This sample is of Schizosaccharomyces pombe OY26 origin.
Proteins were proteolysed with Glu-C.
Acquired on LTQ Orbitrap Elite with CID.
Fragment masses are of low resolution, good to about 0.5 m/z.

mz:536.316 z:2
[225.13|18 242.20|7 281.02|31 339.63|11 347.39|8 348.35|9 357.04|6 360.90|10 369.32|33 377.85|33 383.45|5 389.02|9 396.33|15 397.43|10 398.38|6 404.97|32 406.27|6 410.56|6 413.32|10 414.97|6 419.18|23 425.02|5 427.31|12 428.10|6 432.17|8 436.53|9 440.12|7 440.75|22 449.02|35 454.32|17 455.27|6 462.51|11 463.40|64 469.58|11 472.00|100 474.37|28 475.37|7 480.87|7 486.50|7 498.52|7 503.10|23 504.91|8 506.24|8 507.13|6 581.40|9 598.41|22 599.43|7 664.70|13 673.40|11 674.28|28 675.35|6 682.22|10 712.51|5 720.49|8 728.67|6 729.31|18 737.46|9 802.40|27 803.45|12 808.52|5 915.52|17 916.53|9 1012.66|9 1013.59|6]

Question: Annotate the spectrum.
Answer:
a2 242.20
b6^2 377.85
y4 474.37
y4+i 475.37
b5-17 581.40
b5 598.41
b5+i 599.43
y6 674.28
y6+i 675.35
b6-17 737.46
y7 802.40
y7+i 803.45
y8 915.52
y8+i 916.53

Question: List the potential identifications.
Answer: RIKAERVAE
Match confidence: 99%

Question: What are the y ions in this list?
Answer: y4, y6, y7 and y8.

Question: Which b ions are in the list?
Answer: b5 and b6.